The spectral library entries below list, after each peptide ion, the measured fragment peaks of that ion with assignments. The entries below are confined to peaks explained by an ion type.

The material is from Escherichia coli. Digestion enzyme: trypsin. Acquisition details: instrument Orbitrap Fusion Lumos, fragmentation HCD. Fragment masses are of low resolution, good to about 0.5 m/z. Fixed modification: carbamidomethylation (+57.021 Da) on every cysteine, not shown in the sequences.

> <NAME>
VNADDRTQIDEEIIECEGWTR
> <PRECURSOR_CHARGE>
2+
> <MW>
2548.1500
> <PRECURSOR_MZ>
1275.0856
m/z	RelativeIntensity	Annotation
158.2	0.11	y1-NH3
159.1	0.22	immonium W
175.1	0.46	y1
214.2	0.15	b2
259.2	0.22	y2-NH3
445.3	0.08	y3-NH3
487.4	0.09	a5
515.4	0.10	b5
519.3	0.50	y4
520.3	0.15	y4 isotope
643.5	0.09	a6
648.4	0.09	y5
671.3	0.18	b6
808.4	0.34	y6
809.4	0.13	y6 isotope
900.5	0.10	b8
937.5	0.21	y7
985.6	0.10	a9
1018.0	0.39	y16²⁺
1050.6	0.14	y8
1075.9	1.00	y17²⁺
1128.6	0.54	b10
1129.6	0.26	b10 isotope
1163.6	0.16	y9
1164.6	0.10	y9 isotope
1257.7	0.15	b11
1258.7	0.10	b11 isotope
1266.4	0.13	prec-H2O²⁺
1292.7	0.10	y10
1386.7	0.12	b12
1421.7	0.33	y11
1422.7	0.19	y11 isotope
END
Est. probability: 99%

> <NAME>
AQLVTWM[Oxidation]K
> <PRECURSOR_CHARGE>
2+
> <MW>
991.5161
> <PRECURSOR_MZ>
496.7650
m/z	RelativeIntensity	Annotation
129.1	0.73	y1-H2O
147.1	0.20	y1
159.1	0.13	immonium W
172.1	0.07	a2
183.1	0.48	b2-NH3
200.1	1.00	b2
294.2	0.34	y2
296.2	0.10	b3-NH3
313.2	0.21	b3
340.9	0.06	y5²⁺
480.2	0.23	y3
581.3	0.33	y4
582.3	0.12	y4 isotope
680.3	0.19	y5
793.4	0.21	y6
794.5	0.09	y6 isotope
END
Est. probability: 99%

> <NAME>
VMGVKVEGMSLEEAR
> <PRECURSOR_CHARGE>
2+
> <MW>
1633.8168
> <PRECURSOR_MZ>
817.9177
m/z	RelativeIntensity	Annotation
175.1	0.55	y1
203.2	0.35	a2
228.2	0.22	y2-H2O
231.1	0.35	b2
246.2	0.32	y2
288.2	0.91	b3
359.3	0.43	a4
387.2	0.24	b4
596.4	0.17	b6-H2O
614.4	0.18	b6
704.4	0.20	y6
835.6	0.21	y7
892.5	0.64	y8
893.5	0.19	y8 isotope
1021.5	1.00	y9
1022.5	0.37	y9 isotope
1120.6	0.98	y10
1121.6	0.36	y10 isotope
1248.7	0.55	y11
1249.7	0.26	y11 isotope
1404.8	0.21	y13
END
Est. probability: 99%